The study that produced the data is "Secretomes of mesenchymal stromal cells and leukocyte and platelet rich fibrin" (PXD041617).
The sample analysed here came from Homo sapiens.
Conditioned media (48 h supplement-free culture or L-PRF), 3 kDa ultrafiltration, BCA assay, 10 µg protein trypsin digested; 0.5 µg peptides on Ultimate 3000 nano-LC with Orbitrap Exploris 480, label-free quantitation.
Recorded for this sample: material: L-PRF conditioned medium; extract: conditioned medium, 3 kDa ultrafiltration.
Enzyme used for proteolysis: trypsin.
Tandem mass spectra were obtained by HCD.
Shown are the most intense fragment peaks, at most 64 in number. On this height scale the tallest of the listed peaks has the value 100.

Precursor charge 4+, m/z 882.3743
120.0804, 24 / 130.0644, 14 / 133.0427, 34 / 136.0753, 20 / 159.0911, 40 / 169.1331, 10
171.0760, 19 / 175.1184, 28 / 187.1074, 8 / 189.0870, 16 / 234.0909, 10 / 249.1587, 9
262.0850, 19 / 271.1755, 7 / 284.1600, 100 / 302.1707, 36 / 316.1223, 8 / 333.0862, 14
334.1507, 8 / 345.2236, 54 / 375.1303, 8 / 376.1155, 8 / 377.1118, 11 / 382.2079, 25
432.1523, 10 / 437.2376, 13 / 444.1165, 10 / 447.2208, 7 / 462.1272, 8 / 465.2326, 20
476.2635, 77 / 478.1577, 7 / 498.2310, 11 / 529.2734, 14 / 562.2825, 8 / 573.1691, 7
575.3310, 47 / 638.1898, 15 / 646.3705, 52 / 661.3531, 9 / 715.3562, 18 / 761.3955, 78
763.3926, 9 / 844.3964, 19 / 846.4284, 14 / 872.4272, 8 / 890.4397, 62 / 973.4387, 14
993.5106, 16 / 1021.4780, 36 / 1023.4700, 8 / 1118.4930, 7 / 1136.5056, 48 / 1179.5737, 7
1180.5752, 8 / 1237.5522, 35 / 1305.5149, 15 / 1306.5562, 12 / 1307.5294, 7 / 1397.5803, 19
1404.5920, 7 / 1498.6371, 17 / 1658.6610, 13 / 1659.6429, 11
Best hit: STIYPVGQFWEEGC[Carbamidomethyl]DVC[Carbamidomethyl]TC[Carbamidomethyl]TDMEDAVMGLR
Assignment confidence: 99%
Mods: carbamidomethylation on C14, carbamidomethylation on C17 and carbamidomethylation on C19; Elemental formula: C148H224N38O52S5; Calculated monoisotopic mass: 3525.4655 Da; Share of listed intensity explained: 85%; Protein match: von Willebrand factor (VWF, P04275); Location: 2435-2464; Taxon: Homo sapiens; Order not fixed by the main ion series: S1-T2, G7-Q8, E11-V16, G28-L29
Peaks accounted for:
120.0804, 24 <imm(F)> / 130.0644, 14 <none> / 133.0427, 34 <imm(C(cam))> / 136.0753, 20 <imm(Y)> / 159.0911, 40 <imm(W)> / 169.1331, 10 <none>
171.0760, 19 <b2-H2O> / 175.1184, 28 <y1> / 187.1074, 8 <none> / 189.0870, 16 <b2> / 234.0909, 10 <C[Carbamidomethyl]T-CO internal> / 249.1587, 9 <none>
262.0850, 19 <C[Carbamidomethyl]T internal> / 271.1755, 7 <y2-NH3> / 284.1600, 100 <b3-H2O> / 302.1707, 36 <b3> / 316.1223, 8 <none> / 333.0862, 14 <GC[Carbamidomethyl]D internal>
334.1507, 8 <none> / 345.2236, 54 <y3> / 375.1303, 8 <C[Carbamidomethyl]DV internal> / 376.1155, 8 <DME internal> / 377.1118, 11 <C[Carbamidomethyl]TD internal> / 382.2079, 25 <PVGQ internal>
432.1523, 10 <GC[Carbamidomethyl]DV internal> / 437.2376, 13 <a4> / 444.1165, 10 <none> / 447.2208, 7 <b4-H2O> / 462.1272, 8 <EGC[Carbamidomethyl]D internal> / 465.2326, 20 <b4>
476.2635, 77 <y4> / 478.1577, 7 <TC[Carbamidomethyl]TD internal> / 498.2310, 11 <none> / 529.2734, 14 <PVGQF internal> / 562.2825, 8 <b5> / 573.1691, 7 <none>
575.3310, 47 <y5> / 638.1898, 15 <none> / 646.3705, 52 <y6> / 661.3531, 9 <b6> / 715.3562, 18 <PVGQFW internal> / 761.3955, 78 <y7>
763.3926, 9 <none> / 844.3964, 19 <none> / 846.4284, 14 <b8> / 872.4272, 8 <y8-H2O> / 890.4397, 62 <y8> / 973.4387, 14 <none>
993.5106, 16 <b9> / 1021.4780, 36 <y9> / 1023.4700, 8 <none> / 1118.4930, 7 <y10-H2O> / 1136.5056, 48 <y10> / 1179.5737, 7 <b10>
1180.5752, 8 <b10 iso1> / 1237.5522, 35 <y11> / 1305.5149, 15 <none> / 1306.5562, 12 <none> / 1307.5294, 7 <none> / 1397.5803, 19 <y12>
1404.5920, 7 <none> / 1498.6371, 17 <y13> / 1658.6610, 13 <y14> / 1659.6429, 11 <none>